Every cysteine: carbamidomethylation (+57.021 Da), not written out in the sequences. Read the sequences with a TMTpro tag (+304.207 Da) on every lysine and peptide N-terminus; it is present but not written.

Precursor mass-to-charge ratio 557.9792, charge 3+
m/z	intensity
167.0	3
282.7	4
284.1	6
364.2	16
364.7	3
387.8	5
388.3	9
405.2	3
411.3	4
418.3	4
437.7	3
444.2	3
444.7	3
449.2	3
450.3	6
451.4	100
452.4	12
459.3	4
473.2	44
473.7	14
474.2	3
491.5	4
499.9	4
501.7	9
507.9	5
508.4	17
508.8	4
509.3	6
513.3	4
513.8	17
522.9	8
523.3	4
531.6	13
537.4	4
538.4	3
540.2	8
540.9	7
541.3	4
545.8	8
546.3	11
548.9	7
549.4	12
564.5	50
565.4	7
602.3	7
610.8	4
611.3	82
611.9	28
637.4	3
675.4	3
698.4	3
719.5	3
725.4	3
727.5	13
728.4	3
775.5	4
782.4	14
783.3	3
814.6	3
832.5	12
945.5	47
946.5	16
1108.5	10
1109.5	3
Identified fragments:
y1 +K: 451.4
y2 +L: 564.5
y2(2+): 282.7
y3 +Y: 727.5
y3(2+): 364.2
y8(2+): 610.8
b4: 725.4
b5 +G: 782.4
b6 +Y: 945.5
b6(2+): 473.2
b7 +Y: 1108.5
b2-18: 549.4
b7-18(2+): 545.8
y2 M+1: 565.4
y3 M+1: 728.4
b5 M+1: 783.3
b6 M+1: 946.5
b7 M+1: 1109.5
Shortlist:
- FDGTGYYLK | almost certain
Modifications: only the fixed ones; Theoretical neutral mass: 1670.9165 Da; Precursor error: -0.4 ppm; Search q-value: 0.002; Neutral mass: 1670.916 Da; Residues whose order the peaks leave open: D2-T4

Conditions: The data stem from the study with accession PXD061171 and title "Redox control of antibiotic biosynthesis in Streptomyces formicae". Sample species: Streptomyces formicae. Sample conditions: material: whole-cell biomass; medium: SFM agar; time: 5 days growth. Peptides were generated by digestion with trypsin. Instrument used: Orbitrap Eclipse. Fragmentation used: CID. Low-resolution MS/MS; allow 0.5 m/z on fragment masses.